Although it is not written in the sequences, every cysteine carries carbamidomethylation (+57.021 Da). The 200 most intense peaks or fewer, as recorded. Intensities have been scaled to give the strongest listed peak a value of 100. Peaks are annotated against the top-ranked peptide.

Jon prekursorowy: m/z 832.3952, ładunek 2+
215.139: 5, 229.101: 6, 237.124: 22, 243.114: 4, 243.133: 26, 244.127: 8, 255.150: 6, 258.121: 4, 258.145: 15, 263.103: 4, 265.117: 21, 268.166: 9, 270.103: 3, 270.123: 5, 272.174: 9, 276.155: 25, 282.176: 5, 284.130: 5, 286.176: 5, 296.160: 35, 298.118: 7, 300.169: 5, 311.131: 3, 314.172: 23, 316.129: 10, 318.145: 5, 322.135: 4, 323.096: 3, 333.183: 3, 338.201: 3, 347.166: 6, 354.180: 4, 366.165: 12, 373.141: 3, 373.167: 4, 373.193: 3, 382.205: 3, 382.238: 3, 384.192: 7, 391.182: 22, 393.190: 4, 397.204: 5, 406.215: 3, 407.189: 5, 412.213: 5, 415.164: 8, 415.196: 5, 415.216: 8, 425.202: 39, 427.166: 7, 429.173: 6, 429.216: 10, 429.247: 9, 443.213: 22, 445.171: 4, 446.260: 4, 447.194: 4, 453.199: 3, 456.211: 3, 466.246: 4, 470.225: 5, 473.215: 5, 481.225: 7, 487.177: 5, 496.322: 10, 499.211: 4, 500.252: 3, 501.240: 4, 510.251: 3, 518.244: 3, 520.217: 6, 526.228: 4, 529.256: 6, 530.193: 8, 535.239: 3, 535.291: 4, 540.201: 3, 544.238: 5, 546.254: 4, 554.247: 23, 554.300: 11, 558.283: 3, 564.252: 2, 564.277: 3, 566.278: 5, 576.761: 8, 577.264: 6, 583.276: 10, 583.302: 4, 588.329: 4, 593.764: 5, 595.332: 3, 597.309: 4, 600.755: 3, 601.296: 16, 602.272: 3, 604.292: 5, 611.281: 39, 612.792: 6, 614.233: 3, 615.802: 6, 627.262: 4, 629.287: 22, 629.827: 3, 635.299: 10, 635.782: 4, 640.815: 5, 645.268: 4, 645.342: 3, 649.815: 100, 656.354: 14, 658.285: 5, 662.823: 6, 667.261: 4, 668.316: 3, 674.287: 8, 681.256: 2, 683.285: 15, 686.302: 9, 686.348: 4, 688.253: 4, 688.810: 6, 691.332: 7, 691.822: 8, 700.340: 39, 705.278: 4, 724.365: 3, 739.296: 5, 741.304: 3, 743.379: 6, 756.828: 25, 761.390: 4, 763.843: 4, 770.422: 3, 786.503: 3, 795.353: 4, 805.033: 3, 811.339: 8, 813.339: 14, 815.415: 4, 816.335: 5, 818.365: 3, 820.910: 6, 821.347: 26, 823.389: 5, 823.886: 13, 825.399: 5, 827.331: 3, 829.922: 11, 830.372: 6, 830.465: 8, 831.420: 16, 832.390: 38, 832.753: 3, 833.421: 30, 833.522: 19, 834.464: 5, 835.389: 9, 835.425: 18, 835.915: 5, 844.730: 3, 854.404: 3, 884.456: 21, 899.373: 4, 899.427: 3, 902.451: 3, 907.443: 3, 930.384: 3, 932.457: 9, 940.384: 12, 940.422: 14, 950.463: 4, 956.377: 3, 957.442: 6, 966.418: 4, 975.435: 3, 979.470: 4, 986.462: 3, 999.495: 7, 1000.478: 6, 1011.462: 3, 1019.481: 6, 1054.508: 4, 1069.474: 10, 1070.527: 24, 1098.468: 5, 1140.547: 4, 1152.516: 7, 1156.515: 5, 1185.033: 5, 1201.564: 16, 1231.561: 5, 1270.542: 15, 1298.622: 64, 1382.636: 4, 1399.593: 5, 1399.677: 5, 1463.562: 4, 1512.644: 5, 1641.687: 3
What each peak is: 496.32 y4; 656.35 y5; 884.46 y7; 999.50 y8; 500.25 y8 2+; 1070.53 y9; 1201.56 y10; 601.30 y10 2+; 1298.62 y11; 649.82 y11 2+; 1399.68 y12; 700.34 y12 2+; 265.12 b2; 366.17 b3; 640.82 y11-H2O 2+; 1382.64 y12-NH3; 691.33 y12-H2O 2+; 691.82 y12-NH3 2+; 237.12 a2; 823.39 p-H2O 2+; 823.89 p-NH3 2+; 832.39 p 2+; 415.16 int(PMAD); 510.25 int(ICHV); 530.19 int(PMADD)
Proposed sequence: TYTPMADDICHVLK
Estimated confidence: 99%
Not ruled out: nothing close
Formula: C72H114N18O23S2
Monoisotopic mass: 1662.7746 Da
Error: +0.8 ppm
Matched intensity: 28%
Cleavages seen: 8 of 13
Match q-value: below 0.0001
Protein: Carbon catabolite repressor protein 4 homolog 1 (CCR4-1, Q8W0Z9)
Organism: Arabidopsis thaliana
Order taken from the database: T1-Y2, D8-I9, H11-K14
Further peaks fit a co-eluting peptide: EALEWLDENQNSEKEEYDEK (3+, m/z 833.37): 276.16 y2; 314.17 b3; 391.18 y3; 443.21 b4; 554.25 y4; 629.29 b5; 683.29 y5; 940.42 y7; 1270.54 y10; 1512.64 y12; 1641.69 y13

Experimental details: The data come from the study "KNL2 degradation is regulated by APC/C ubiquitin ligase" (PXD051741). Sampled organism(s): Arabidopsis thaliana. The sample: extract: IgG bead affinity purification, in-gel tryptic digest. For digestion, trypsin was used. Instrument for these spectra: maXis.